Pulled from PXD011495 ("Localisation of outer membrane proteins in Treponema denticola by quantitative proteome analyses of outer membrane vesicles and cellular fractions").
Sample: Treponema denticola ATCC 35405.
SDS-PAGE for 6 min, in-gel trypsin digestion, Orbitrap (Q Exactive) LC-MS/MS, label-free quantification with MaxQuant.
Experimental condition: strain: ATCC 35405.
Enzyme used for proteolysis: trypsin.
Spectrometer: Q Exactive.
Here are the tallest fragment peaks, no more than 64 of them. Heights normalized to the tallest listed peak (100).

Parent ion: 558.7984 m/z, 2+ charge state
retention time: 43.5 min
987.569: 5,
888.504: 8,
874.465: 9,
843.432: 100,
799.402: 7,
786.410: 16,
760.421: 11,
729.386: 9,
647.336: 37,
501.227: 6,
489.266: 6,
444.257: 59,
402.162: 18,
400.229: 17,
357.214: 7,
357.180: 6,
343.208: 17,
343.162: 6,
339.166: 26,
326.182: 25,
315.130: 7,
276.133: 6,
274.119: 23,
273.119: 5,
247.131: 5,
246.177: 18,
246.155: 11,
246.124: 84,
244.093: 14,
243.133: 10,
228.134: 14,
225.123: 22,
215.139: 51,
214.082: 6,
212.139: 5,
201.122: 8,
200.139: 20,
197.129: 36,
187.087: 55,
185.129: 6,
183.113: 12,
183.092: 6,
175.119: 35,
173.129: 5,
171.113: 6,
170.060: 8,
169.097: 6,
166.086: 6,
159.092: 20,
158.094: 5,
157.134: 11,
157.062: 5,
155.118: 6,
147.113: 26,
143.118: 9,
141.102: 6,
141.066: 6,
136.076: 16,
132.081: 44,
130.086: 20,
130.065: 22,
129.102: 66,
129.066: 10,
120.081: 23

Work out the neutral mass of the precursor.
By the relation M = (m/z − 1.00728) × 2, M is 1115.582 Da.

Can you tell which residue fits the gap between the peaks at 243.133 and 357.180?
The gap comes to 114.047. The residue that fits is asparagine (N), residue mass 114.043.

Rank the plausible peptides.
ELNISANEVK
ID confidence: 99%

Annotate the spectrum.
y1-18 = 129.102; a2 = 215.139; y6 = 647.336; b3-18 = 339.166; y1 = 147.113; b2-18 = 225.123; y1-17 = 130.086; int. SANE = 402.162; y2 = 246.177; y7 = 760.421; b2 = 243.133; y8 = 874.465; int. ANE = 315.130; y3-18 = 357.214; y4 = 489.266; int. NEV = 343.162; b3 = 357.180; int. SAN = 273.119
Probably co-isolated: SWGGGIDTPAR (2+, m/z 558.78): y1 = 175.119; y2 = 246.155; b2 = 274.119; y3 = 343.208; y4 = 444.257; y7 = 729.386; y8 = 786.410; y9 = 843.432